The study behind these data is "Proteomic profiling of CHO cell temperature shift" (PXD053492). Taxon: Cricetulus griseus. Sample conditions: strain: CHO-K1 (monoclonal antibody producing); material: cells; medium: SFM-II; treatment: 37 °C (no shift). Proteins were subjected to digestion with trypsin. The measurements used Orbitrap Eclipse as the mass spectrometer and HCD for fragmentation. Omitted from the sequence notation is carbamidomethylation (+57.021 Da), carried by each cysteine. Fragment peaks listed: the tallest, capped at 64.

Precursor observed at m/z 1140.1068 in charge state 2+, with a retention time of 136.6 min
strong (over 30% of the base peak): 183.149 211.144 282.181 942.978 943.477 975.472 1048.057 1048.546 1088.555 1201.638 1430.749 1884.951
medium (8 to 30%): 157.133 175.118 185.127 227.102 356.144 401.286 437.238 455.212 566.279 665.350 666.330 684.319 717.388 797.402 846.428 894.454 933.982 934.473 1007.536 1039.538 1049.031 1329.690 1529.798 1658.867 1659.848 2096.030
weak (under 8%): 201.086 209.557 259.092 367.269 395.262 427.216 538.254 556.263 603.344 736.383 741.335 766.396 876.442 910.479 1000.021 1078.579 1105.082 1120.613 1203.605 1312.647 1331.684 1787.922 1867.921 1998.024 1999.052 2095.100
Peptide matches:
#1 AIPLPEEVTQILEENSDLIR 99%
PTMs: none
Formula: C100H167N25O35
Theoretical neutral mass: 2278.2056 Da
Fragment assignments: 157.133 -> a2+ | 175.118 -> y1+ | 183.149 -> internal IP-CO | 185.127 -> b2+ | 211.144 -> internal IP | 227.102 -> internal PE | 259.092 -> internal EE | 282.181 -> b3+ | 356.144 -> internal PEE | 367.269 -> a4+ | 395.262 -> b4+ | 401.286 -> y3+ | 437.238 -> internal PLPE | 455.212 -> internal PEEV | 556.263 -> internal PEEVT | 566.279 -> internal PLPEE | 603.344 -> y5+ | 665.350 -> y11++ | 684.319 -> internal PEEVTQ | 717.388 -> y6+ | 846.428 -> y7+ | 894.454 -> y15++ | 933.982 -> y16-H2O++ | 934.473 -> y16-NH3++ | 942.978 -> y16++ | 943.477 -> y16++ isotope | 975.472 -> y8+ | 1039.538 -> y18-NH3++ | 1048.057 -> y18++ | 1078.579 -> b10+ | 1088.555 -> y9+ | 1201.638 -> y10+ | 1329.690 -> y11+ | 1430.749 -> y12+ | 1529.798 -> y13+ | 1658.867 -> y14+ | 1659.848 -> b15-NH3+ | 1867.921 -> y16-NH3+ | 1884.951 -> y16+ | 1998.024 -> y17+ | 2095.100 -> y18+